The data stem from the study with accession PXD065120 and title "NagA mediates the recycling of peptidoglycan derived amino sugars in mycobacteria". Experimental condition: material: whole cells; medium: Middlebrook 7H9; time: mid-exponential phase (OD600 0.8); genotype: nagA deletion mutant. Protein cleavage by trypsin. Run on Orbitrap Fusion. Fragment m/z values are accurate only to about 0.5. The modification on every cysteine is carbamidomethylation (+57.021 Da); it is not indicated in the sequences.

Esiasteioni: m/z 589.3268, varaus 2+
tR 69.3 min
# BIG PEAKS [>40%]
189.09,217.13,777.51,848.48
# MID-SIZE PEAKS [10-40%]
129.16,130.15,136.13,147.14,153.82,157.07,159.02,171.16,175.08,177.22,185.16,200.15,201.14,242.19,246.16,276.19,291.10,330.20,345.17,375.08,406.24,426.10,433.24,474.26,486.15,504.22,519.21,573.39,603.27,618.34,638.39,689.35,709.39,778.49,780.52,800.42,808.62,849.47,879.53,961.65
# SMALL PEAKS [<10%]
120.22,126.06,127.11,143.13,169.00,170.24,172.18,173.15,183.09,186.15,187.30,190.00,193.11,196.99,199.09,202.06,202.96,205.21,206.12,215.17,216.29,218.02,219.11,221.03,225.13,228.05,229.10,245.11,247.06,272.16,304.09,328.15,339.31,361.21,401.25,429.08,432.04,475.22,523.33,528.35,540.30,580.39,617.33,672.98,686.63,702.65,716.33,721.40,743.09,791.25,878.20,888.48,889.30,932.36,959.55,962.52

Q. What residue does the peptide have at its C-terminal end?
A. Lysine, written K.

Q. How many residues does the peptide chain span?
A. Peptide length = 11 residues.

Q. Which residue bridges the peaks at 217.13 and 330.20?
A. The distance between the peaks is 113.07, which fits the residue mass of leucine or isoleucine (L/I), 113.08.

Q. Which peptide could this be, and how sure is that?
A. SELAGFVEVVK (confidence 99%)

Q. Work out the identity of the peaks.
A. y1 +K 147.14, y2 +V 246.16, y3 +V 345.17, y4 +E 474.26, y5 +V 573.39, y7 +GF 777.51, y8 +A 848.48, y9 +L 961.65, b2 +SE 217.13, b3 +L 330.20, b4 +A 401.25, b9 932.36, y1-H2O 129.16, y3-NH3 328.15, b2-H2O 199.09, a2 189.09, parent-H2O++ 580.39, immonium F 120.22, y7 isotope 778.49, y8 isotope 849.47, y9 isotope 962.52

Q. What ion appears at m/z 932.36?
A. Identity of m/z 932.36: b9 - the first 9 residues (SELAGFVEV), charge 1+.